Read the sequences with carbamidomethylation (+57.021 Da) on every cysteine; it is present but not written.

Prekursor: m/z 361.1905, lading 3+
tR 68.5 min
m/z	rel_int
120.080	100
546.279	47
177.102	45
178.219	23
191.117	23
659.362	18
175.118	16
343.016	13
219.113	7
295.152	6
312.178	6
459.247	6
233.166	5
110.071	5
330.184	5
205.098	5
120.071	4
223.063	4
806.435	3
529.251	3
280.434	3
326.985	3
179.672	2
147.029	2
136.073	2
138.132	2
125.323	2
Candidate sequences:
- GFAFISFHR | 99%
Molecular formula: C53H72N14O11
Mass error: -0.8 ppm
Explained intensity: 82%
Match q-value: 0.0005
Protein's organism: Homo sapiens
Measured neutral mass: 1080.550 Da
Stretches of unproven order: G1-F2
What each peak is:
imm H 110.071
imm F 120.080
y1 175.118
a2 177.102
internal-FA-CO 191.117
b2 205.098
internal-FA 219.113
y2-NH3 295.152
y2 312.178
y5++ 330.184
y3 459.247
y4-NH3 529.251
y4 546.279
y5 659.362
y6 806.435

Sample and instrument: Taxon: Homo sapiens. The sample: strain: HEK293T; material: cells; genotype: mysterin RING finger and RZ finger mutant (H4014N/H4509A) overexpression; extract: K-ε-GG ubiquitin remnant peptide enrichment. Proteins were cut into peptides with trypsin. Run on Orbitrap Fusion Lumos, fragmented with HCD.